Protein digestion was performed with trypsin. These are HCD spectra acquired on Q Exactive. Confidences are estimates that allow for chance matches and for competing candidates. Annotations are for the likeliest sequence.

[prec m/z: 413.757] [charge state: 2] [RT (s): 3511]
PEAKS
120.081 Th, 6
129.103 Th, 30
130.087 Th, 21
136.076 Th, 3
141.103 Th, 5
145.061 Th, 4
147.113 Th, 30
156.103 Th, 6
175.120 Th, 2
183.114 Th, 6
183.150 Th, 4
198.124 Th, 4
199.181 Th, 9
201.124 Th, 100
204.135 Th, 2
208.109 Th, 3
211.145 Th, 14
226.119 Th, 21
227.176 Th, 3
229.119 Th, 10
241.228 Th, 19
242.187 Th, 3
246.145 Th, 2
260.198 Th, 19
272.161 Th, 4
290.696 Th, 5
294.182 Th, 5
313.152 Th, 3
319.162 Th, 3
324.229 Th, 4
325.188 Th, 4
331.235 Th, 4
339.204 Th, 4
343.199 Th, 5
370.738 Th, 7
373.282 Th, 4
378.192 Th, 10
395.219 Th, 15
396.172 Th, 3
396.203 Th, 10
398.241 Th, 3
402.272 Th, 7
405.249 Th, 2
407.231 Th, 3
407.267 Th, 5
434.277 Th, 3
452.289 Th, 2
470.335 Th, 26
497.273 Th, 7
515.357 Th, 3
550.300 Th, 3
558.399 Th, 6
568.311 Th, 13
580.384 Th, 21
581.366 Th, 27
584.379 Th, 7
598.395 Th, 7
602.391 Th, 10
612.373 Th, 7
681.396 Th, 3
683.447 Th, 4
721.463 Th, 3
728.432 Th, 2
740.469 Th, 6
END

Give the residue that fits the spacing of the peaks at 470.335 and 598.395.
Measured gap 128.060 versus residue mass 128.059: a match to glutamine (Q).

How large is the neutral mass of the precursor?
Using (m/z − 1.00728) × 2, the mass is 825.499 Da.

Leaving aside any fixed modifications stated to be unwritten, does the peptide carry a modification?
No modifications to list.

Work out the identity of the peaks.
mz,ion
129.103,y1-H2O+
130.087,y1-NH3+
147.113,y1+
183.150,internal-PL-CO
198.124,internal-QP-CO
199.181,internal-LI-CO
201.124,a2+
211.145,internal-PL
226.119,internal-QP
227.176,internal-LI
229.119,b2+
242.187,y2-H2O+
260.198,y2+
324.229,internal-PLI
339.204,internal-IQP
373.282,y3+
452.289,internal-IQPL
470.335,y4+
581.366,y5-NH3+
598.395,y5+

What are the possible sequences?
DIQPLIK
Match confidence: 98%
Other candidates: nothing close

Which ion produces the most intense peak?
For m/z 201.124, the assignment is a2+: the first 2 residues (DI), charge 1+, minus CO.

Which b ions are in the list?
b2.

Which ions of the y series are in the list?
y1, y2, y3, y4 and y5.